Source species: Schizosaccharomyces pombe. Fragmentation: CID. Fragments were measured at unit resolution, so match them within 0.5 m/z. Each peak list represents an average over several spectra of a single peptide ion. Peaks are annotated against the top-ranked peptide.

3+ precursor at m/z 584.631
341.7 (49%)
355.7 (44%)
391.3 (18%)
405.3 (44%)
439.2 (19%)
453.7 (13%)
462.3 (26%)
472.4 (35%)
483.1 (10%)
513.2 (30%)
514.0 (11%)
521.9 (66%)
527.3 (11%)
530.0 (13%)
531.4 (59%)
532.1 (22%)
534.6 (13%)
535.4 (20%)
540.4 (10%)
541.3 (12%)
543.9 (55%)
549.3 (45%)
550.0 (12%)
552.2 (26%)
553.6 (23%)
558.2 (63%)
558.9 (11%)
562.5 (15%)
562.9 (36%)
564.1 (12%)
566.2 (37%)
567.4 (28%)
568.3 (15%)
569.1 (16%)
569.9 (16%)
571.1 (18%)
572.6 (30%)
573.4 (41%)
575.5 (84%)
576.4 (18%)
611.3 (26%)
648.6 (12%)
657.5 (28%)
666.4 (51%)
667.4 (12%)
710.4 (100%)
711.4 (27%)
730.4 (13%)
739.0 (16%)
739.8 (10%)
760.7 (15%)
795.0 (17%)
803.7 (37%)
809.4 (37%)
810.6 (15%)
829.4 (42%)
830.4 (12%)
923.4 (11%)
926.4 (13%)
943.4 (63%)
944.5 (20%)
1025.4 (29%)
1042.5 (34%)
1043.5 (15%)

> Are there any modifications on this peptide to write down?
Yes. Present: oxidation on M1.

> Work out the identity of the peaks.
355.7 = b6++ | 405.3 = b7++ | 439.2 = y3+ | 462.3 = b8++ | 472.4 = y7++ | 521.9 = y8++ | 543.9 = b9++ | 552.2 = y4+ | 611.3 = b5+ | 657.5 = b11++ | 666.4 = y5+ | 667.4 = y5+ isotope | 710.4 = b6+ | 711.4 = b6+ isotope | 739.0 = b12++ | 803.7 = b13++ | 809.4 = b7+ | 810.6 = b7+ isotope | 829.4 = y6+ | 830.4 = y6+ isotope | 923.4 = b8+ | 926.4 = y7-NH3+ | 943.4 = y7+ | 944.5 = y7+ isotope | 1042.5 = y8+ | 1043.5 = y8+ isotope

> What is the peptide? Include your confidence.
M(ox)VHNLVVNYNLYEK
Confidence: 99%

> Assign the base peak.
The peak at m/z 710.4 is b6+: the first 6 residues (MVHNLV), charge 1+.

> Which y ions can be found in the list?
y3, y4, y5, y6, y7 and y8.

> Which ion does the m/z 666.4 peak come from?
The peak at m/z 666.4 is y5+: the last 5 residues (NLYEK), charge 1+.